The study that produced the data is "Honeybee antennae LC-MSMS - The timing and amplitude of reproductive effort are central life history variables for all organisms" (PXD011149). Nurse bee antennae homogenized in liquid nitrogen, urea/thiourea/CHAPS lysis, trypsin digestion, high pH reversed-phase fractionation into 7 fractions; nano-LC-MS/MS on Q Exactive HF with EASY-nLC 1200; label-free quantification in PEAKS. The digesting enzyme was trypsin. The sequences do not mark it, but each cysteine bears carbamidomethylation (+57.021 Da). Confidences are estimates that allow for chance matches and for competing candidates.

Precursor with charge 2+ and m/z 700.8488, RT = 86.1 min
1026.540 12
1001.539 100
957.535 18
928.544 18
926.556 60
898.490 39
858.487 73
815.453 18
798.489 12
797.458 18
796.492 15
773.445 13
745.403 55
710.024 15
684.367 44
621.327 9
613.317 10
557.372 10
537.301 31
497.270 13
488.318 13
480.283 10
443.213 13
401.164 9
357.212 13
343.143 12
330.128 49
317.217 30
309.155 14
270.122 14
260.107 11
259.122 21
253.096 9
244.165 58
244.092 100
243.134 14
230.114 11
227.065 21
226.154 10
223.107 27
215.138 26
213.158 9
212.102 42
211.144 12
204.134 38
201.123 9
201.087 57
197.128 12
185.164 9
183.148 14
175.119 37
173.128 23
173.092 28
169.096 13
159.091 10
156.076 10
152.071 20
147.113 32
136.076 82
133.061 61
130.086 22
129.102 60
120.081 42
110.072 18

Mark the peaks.
mz,ion
147.113,y1
204.134,y2
317.217,y3
480.283,y4
537.301,y5
684.367,y6
797.458,y7
898.490,y8
244.092,b2
129.102,y1-H2O
130.086,y1-NH3
227.065,b2-NH3
120.081,imm(F)
136.076,imm(Y)

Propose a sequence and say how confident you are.
DQMQTLFGYLGK
Assignment confidence: near certain, 99%
Next best: -
Probably co-isolated: AEELVLGDVVEVK (2+), giving b2 201.087, b3 330.128, b4 443.213, y7 745.403, y8 858.487